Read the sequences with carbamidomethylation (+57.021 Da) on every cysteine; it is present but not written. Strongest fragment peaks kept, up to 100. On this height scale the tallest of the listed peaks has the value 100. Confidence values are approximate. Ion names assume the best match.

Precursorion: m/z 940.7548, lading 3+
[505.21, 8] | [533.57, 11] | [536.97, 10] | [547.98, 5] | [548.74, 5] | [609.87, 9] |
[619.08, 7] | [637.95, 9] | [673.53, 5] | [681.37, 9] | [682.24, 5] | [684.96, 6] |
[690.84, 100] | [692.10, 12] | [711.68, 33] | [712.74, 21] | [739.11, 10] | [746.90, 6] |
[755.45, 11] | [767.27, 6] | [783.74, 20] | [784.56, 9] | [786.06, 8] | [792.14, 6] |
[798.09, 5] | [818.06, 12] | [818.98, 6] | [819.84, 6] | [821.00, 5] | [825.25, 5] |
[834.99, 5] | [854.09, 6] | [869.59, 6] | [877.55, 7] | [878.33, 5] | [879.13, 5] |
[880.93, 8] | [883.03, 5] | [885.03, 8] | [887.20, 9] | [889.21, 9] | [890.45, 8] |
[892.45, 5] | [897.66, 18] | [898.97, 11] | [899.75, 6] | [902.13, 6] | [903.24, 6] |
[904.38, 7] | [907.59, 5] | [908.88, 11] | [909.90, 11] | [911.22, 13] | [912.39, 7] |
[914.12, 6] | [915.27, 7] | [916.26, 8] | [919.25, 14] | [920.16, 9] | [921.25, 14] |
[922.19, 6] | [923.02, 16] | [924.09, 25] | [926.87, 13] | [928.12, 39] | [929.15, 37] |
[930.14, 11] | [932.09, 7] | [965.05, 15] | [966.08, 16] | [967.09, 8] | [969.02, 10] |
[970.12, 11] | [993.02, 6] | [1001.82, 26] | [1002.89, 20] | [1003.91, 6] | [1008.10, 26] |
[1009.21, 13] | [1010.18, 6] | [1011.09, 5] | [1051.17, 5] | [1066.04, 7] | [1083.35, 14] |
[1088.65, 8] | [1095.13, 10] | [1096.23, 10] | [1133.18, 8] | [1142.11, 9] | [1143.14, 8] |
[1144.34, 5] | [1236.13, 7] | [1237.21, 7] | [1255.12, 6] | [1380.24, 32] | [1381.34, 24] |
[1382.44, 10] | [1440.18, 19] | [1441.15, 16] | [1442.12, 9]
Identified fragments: y6 637.95; y7 739.11; y9 911.22; y10 1008.10; y11 1095.13; y14 1380.24; y14 2+ 690.84; y15 2+ 783.74; y17 2+ 877.55; y18 2+ 928.12; y19 2+ 1001.82; y22 2+ 1142.11; b4 536.97; b6 746.90; b7 818.06; b8 965.05; b9 1066.04; b12 1440.18; b16-H2O 2+ 897.66; b7 iso1 818.98; y9 iso1 912.39; y10 iso1 1009.21; y14 iso1 1381.34; b12 iso1 1441.15
Leading candidate: MM[Oxidation]EEPLAFTSTWPSTSPATTN[Deamidated]GGYAR
Estimated confidence: 45%
Runners-up: M[Oxidation]MEEPLAFTSTWPSTSPATTN[Deamidated]GGYAR [25%]
These differ only in where the modification sits.
Measured neutral mass: 2819.243 Da

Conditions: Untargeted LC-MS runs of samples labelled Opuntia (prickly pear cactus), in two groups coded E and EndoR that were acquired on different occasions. Digest: trypsin. Fragmentation by CID. The fragment scans are low resolution (about ±0.5 m/z).